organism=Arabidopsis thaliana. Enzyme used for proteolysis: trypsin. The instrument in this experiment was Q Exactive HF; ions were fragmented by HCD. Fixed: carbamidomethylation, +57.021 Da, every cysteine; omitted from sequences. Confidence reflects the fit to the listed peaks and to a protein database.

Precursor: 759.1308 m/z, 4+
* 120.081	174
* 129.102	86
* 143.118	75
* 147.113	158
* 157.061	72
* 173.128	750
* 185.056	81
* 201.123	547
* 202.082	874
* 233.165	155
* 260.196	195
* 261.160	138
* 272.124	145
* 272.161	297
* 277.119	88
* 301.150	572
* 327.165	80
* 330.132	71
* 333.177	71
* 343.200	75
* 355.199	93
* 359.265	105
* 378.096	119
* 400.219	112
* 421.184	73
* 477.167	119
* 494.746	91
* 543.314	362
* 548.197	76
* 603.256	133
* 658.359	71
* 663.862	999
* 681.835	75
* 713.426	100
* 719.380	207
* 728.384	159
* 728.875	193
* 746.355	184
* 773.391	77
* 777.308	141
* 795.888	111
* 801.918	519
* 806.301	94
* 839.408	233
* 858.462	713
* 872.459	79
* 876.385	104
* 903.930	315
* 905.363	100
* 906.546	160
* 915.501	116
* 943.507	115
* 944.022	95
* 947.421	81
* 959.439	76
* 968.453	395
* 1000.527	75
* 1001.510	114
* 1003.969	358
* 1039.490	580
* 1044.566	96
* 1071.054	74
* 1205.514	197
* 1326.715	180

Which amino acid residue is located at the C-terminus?
K, lysine.

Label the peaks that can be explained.
147.113  y1 +K
260.196  y2 +I
359.265  y3 +V
906.546  y8
1326.715  y12
663.862  y12++
728.384  y13++ +E
801.918  y14++ +F
858.462  y15++ +L
943.507  y17++ +GI
1000.527  y18++ +N
202.082  b2 +SN
301.150  b3 +V
400.219  b4 +V
777.308  b7 +DDM[Oxidation]
876.385  b8 +V
947.421  b9 +A
1205.514  b12 +SNG
129.102  y1-H2O
719.380  y13-H2O++
1071.054  y20-NH3++
185.056  b2-NH3
233.165  int(LF-CO)
261.160  int(LF)
277.119  int(FE)
330.132  int(VDD)
378.096  int(DDM[Oxidation])
421.184  int(PGEH)
477.167  int(VDDM[Oxidation])
120.081  immonium F

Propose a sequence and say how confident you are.
SNVVDDM[Oxidation]VASNGILFEPGEHPDHVVVIK - 99%
Looks chimeric with: SLAAEESVEFDVEVDNSGRPK, charge 3, m/z 760.03; its peaks: b2 201.123, b3 272.161, b4 343.200, y6 658.359, y7 773.391, y8 872.459